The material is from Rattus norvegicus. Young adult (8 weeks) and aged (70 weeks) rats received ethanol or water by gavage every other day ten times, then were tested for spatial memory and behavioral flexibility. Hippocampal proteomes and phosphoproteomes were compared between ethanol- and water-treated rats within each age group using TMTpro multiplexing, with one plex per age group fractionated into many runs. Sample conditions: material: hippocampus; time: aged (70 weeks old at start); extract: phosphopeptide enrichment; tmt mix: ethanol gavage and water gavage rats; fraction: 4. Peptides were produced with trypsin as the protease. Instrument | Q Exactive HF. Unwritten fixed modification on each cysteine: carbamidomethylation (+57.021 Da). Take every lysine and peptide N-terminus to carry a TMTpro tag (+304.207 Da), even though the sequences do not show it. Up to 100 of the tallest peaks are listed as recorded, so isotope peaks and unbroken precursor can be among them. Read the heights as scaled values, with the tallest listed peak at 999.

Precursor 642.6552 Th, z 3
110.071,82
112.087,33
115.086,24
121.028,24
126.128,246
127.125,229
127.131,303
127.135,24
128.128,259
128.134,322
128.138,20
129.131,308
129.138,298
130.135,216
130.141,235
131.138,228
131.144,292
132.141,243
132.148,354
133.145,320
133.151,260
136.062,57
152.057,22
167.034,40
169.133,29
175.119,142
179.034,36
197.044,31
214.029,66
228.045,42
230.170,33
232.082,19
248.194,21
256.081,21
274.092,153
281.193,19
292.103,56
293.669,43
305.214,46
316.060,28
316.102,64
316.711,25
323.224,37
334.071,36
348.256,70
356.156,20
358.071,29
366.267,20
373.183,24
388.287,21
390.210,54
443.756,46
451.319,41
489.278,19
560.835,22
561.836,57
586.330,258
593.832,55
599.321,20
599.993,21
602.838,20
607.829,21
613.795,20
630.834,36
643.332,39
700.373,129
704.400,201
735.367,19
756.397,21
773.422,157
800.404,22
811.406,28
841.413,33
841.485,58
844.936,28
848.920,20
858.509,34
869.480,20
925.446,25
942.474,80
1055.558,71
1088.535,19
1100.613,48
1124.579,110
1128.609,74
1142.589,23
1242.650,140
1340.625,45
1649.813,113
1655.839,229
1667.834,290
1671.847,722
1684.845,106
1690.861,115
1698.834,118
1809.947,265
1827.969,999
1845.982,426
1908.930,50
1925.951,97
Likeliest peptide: RQDS[Phospho]LNQNPVSQR
Chance of being right: 0.99
Chemical formula: C69[13C]7H130N25[15N]2O29P
Calculated mass: 1924.9441 Da
Mass error: -0.2 ppm
Share of listed intensity explained: 53%
Backbone bonds with an ion: 8 of 12
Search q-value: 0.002
Stretches of unproven order: R1-D3, N6-Q7, S11-Q12
Annotation: imm R-NH3 at 112.087, tag reporter at 126.128, tag reporter at 127.125, tag reporter at 127.131, tag reporter at 127.135, tag reporter at 128.128, tag reporter at 128.134, tag reporter at 128.138, tag reporter at 129.131, tag reporter at 129.138, tag reporter at 130.135, tag reporter at 130.141, tag reporter at 131.138, tag reporter at 131.144, tag reporter at 132.141, tag reporter at 132.148, tag reporter at 133.145, tag reporter at 133.151, y(1) at 175.119, y(5)++ at 293.669, intact tag at 305.214, y(3)-NH3 at 373.183, y(3) at 390.210, b(5)-H3PO4++ at 443.756, y(4) at 489.278, y(5) at 586.330, b(7)++ at 613.795, y(6) at 700.373, b(3) at 704.400, b(4)-H3PO4 at 773.422, y(7)-NH3 at 811.406, y(8)-NH3 at 925.446, y(8) at 942.474, y(9) at 1055.558, y(10)-H3PO4 at 1124.579, b(7)-H3PO4 at 1128.609, b(8)-H3PO4 at 1242.650, b(8) at 1340.625, prec at 1925.951